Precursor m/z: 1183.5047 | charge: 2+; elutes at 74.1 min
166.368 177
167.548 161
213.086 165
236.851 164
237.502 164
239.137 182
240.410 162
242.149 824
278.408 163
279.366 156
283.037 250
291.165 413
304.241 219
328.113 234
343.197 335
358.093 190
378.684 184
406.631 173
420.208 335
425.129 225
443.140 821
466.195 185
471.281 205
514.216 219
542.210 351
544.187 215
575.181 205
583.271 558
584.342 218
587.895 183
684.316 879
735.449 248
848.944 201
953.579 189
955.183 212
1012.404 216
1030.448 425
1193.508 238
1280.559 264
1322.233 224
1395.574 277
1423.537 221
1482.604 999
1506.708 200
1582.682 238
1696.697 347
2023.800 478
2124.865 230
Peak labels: [(213.09, "int PD"), (242.15, "b2"), (291.17, "y3"), (328.11, "int PDD"), (343.20, "b3"), (420.21, "y4"), (443.14, "int PDDD"), (542.21, "int PDDDV"), (583.27, "y5"), (684.32, "y6"), (1012.40, "y18++"), (1030.45, "y9"), (1193.51, "y10"), (1395.57, "y12"), (1482.60, "y13"), (1696.70, "y15"), (2023.80, "y18"), (2124.87, "y19")]
Sequences that fit:
* LQTPDDDVSDSYC(+57.02)SVTYEGSK	almost certain
Modified residues: carbamidomethylation on C13; Formula: C98H148N24O42S; Explained intensity: 58%; Bonds covered: 11 of 20; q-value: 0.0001; Source protein: Dysferlin, limb girdle muscular dystrophy 2B (autosomal recessive) (DYSF, A0A671V9F6); Precursor neutral mass: 2364.995 Da; Order not shown by the fragments: L1-Q2, P4-D6, D7-V8, D10-S11, C13-V15, G19-K21

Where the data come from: Source organism: Sparus aurata. Sample conditions: material: liver; trial: net handling; time: 45 days. The peptides come from proteins digested with trypsin. Instrument of acquisition: Q Exactive.